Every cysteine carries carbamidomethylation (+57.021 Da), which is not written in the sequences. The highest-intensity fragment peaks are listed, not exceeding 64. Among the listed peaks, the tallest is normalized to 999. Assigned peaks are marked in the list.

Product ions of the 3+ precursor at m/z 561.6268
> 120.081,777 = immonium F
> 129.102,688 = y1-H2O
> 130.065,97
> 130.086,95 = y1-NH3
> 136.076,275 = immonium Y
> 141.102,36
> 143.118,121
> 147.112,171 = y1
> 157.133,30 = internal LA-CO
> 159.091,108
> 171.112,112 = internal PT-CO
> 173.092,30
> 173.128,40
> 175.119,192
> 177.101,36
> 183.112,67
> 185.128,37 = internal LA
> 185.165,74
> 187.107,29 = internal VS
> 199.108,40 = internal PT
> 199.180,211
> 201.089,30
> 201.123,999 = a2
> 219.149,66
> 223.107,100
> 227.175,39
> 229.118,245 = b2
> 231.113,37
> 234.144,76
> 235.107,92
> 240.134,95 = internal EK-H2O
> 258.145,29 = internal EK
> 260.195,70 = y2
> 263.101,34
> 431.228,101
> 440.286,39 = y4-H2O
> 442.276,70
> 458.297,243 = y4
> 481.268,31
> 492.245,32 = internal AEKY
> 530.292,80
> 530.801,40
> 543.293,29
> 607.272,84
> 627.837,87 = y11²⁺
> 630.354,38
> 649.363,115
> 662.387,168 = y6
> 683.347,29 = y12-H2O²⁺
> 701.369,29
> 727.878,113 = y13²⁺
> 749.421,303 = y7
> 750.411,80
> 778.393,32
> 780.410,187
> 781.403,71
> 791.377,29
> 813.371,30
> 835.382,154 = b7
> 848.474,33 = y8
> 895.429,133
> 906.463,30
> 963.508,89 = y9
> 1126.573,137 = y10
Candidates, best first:
#1 DLAEKYDVSGFPTLK [almost certain]
Modified residues: none
Calculated mass: 1681.8563 Da
Error: +1.3 ppm
Intensity explained: 65%
Bonds covered: 10 of 14
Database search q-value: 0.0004
Neutral mass: 1681.859 Da
Order taken from the database: D1-L2, A3-E4, G10-F11, P12-T13

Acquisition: The protein sample was treated with trypsin for digestion. Instrument of acquisition: Q Exactive HF.